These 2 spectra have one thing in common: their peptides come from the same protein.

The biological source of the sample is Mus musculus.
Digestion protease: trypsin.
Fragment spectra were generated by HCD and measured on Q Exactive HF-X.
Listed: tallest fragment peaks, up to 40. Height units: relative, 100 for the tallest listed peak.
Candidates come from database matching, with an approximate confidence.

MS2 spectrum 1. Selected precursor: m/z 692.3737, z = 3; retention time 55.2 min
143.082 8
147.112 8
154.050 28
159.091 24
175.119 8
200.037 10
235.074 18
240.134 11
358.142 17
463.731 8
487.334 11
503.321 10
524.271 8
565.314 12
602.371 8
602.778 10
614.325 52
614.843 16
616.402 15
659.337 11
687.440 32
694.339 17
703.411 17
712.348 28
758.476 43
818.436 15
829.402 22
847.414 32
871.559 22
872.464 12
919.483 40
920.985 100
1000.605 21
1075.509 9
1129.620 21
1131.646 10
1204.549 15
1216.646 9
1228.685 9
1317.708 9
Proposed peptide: GSLGKDTTSPMELAALEKVK
ID confidence: secure, 99%
Matched peaks: internal AA = 143.082 | y1 = 147.112 | b3-H2O = 240.134 | internal PME = 358.142 | b10-H2O²⁺ = 463.731 | y4 = 503.321 | b12²⁺ = 602.778 | y5 = 616.402 | b7 = 659.337 | y6 = 687.440 | y7 = 758.476 | b9-H2O = 829.402 | b9 = 847.414 | y8 = 871.559 | y16-NH3²⁺ = 872.464 | y9 = 1000.605 | b11 = 1075.509 | y10 = 1131.646 | b12 = 1204.549 | y11 = 1228.685
Likely also present: SM(+15.99)PPSLETSPITDTDLAKR, 3+, precursor 692.35. Ions: y1 = 175.119 | b2 = 235.074 | y4 = 487.334 | y6 = 703.411 | y7 = 818.436 | y8 = 919.483 | y10 = 1129.620 | y11 = 1216.646 | y12 = 1317.708

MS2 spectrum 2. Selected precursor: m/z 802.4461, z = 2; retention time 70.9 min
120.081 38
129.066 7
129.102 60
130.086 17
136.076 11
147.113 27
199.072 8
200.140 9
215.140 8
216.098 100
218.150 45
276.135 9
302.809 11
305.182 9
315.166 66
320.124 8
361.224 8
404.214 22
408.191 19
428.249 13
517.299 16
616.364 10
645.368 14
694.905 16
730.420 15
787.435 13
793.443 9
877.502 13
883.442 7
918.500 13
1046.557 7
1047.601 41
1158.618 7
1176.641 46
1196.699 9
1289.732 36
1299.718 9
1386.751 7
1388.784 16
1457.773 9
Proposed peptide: SQVIEGISRLICSAK
ID confidence: secure, 99%
Matched peaks: y1-H2O = 129.102 | y1-NH3 = 130.086 | y1 = 147.113 | b2-NH3 = 199.072 | y2-H2O = 200.140 | b2 = 216.098 | y2 = 218.150 | y3 = 305.182 | b3 = 315.166 | y4 = 408.191 | b4 = 428.249 | y12²⁺ = 645.368 | y13²⁺ = 694.905 | precursor-H2O²⁺ = 793.443 | y8 = 877.502 | y10 = 1047.601 | y11-H2O = 1158.618 | y11 = 1176.641 | b11 = 1196.699 | y12 = 1289.732 | b12 = 1299.718 | b13 = 1386.751 | y13 = 1388.784 | b14 = 1457.773

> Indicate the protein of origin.
Phosphofurin acidic cluster sorting protein 1 (Pacs1, Q8K212).

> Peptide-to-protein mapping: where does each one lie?
GSLGKDTTSPMELAALEKVK (420-439), SQVIEGISRLICSAK (902-916).

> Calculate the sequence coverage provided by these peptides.
The sequence coverage is 35 of 961 residues, equal to 4%.